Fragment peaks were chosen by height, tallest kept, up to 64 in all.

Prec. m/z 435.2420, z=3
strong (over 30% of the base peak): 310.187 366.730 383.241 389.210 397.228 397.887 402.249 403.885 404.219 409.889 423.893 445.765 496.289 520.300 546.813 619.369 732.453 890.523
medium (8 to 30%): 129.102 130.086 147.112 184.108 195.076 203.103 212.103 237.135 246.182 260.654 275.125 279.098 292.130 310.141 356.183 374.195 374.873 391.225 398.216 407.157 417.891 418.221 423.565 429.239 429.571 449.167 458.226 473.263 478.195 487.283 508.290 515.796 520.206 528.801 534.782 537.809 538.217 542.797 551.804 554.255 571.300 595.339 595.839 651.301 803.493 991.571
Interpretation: NPTTSAIVHHVK
Probability: 99%
Modifications: none; Formula: C57H94N18O17; Monoisotopic mass: 1302.7044 Da; Backbone bonds with an ion: 11 of 11; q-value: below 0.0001; Protein: NADH-quinone oxidoreductase subunit M (nuoM, A0A0D8FWL1); Order taken from the database: none
Matched peaks:
y_1 147.112
y_2 246.182
y_3 383.241
y_4 520.300
y_4 2+ 260.654
y_5 619.369
y_5 2+ 310.187
y_6 732.453
y_6 2+ 366.730
y_7 803.493
y_7 2+ 402.249
y_8 890.523
y_8 2+ 445.765
y_9 991.571
y_9 2+ 496.289
y_10 2+ 546.813
y_11 2+ 595.339
y_11 3+ 397.228
b_2 212.103
y_1-H2O 129.102
y_1-NH3 130.086
y_9-H2O 2+ 487.283
y_10-H2O 2+ 537.809
b_2-NH3 195.076
b_6-H2O 554.255
a_2 184.108
prec-H2O 3+ 429.239
prec-NH3 3+ 429.571
TT internal 203.103
VH internal 237.135
HH internal 275.125
VHH internal 374.195
PTTSA internal 458.226
VHHV internal 473.263
y_11 2+ M+1 595.839

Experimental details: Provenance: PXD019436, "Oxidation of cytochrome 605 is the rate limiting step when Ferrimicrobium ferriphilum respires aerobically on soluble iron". Material from Ferrimicrobium acidiphilum DSM 19497 was analysed. Conditions of this sample: strain: DSM 19497; material: cells. Proteins were digested with trypsin. Instrument = Orbitrap Fusion; fragmentation = HCD.